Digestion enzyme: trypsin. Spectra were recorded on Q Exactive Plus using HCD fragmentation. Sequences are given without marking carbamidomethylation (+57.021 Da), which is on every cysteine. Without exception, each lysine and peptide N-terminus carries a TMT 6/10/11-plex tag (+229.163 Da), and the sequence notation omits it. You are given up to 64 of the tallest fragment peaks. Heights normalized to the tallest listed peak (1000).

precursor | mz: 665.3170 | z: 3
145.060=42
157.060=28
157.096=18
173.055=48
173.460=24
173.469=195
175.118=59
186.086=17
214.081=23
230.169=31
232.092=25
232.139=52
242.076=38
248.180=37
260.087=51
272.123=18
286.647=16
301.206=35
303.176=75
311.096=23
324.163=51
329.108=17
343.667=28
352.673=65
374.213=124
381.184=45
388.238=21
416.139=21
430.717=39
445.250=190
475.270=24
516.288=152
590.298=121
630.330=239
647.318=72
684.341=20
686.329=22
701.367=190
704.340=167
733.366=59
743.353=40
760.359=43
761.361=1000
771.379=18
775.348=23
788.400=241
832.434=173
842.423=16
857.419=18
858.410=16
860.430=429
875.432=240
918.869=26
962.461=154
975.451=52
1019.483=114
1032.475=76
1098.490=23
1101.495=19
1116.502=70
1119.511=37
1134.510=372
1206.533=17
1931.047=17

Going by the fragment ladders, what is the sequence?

The 3+ precursor at m/z 665.3170 corresponds to a neutral mass of 1992.929 Da.

y series | from C-terminus | start H2O + H+ (19.018):
y1 175.118: +156.100 = R
y2 232.139: +57.021 = G
y3 303.176: +71.037 = A
y4 374.213: +71.037 = A
y5 445.250: +71.037 = A
y6 516.288: +71.038 = A
y7 630.330: +114.042 = N
y8 701.367: +71.037 = A
y9 788.400: +87.033 = S
y10 875.432: +87.032 = S
y11 962.461: +87.029 = S
y12 1019.483: +57.022 = G
y13 1134.510: +115.027 = possibly D
Gap from the last y ion to MH+: 859.43 = residues left unassigned

b fragments, read from the N-terminus, starting with one proton (1.007):
b1 301.206: +300.199 = A with the terminal +229.16
b2 388.238: +87.032 = S
b3 475.270: +87.032 = S
b4 590.298: +115.028 = D
b5 647.318: +57.020 = G
b6 704.340: +57.022 = G
b7 761.361: +57.021 = G
b8 860.430: +99.069 = V
b9 975.451: +115.021 = possibly D
b10 1032.475: +57.024 = G
b11 1119.511: +87.036 = S
b12 1206.533: +87.022 = S

That gives ASSDGGGV<115.021>GSSSANAAAAGR; these steps do not settle the rest.

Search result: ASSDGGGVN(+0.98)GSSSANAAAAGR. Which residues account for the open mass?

- N(+0.98): calculated 115.027, observed 115.021
Total: 1992.930 Da calculated, 1992.929 Da from the precursor.

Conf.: 99%
Assignments: y1+ +R = 175.118, y2+ +G = 232.139, y3+ +A = 303.176, y4+ +A = 374.213, y5+ +A = 445.250, y6+ +A = 516.288, y7+ +N = 630.330, y8+ +A = 701.367, y9+ +S = 788.400, y10+ +S = 875.432, y11+ +S = 962.461, y12+ +G = 1019.483, y13+ +N(+0.98) = 1134.510, b1+ +A = 301.206, b2+ +S = 388.238, b3+ +S = 475.270, b4+ +D = 590.298, b5+ +G = 647.318, b6+ +G = 704.340, b7+ +G = 761.361, b8+ +V = 860.430, b9+ +N(+0.98) = 975.451, b10+ +G = 1032.475, b11+ +S = 1119.511, b12+ +S = 1206.533, y8-NH3+ = 684.341, y9-NH3+ = 771.379, y10-H2O+ = 857.419, y10-NH3+ = 858.410, y13-H2O+ = 1116.502, b6-H2O+ = 686.329, b7-H2O+ = 743.353, b8-H2O+ = 842.423, b11-H2O+ = 1101.495, a7+ = 733.366, a8+ = 832.434, internal GS = 145.060, internal GV = 157.096, internal DG = 173.055, internal AN = 186.086, internal GSS-H2O = 214.081, internal GSS = 232.092, internal SDG-H2O = 242.076, internal SDG = 260.087, internal GVN(+0.98) = 272.123, cleaved tag = 230.169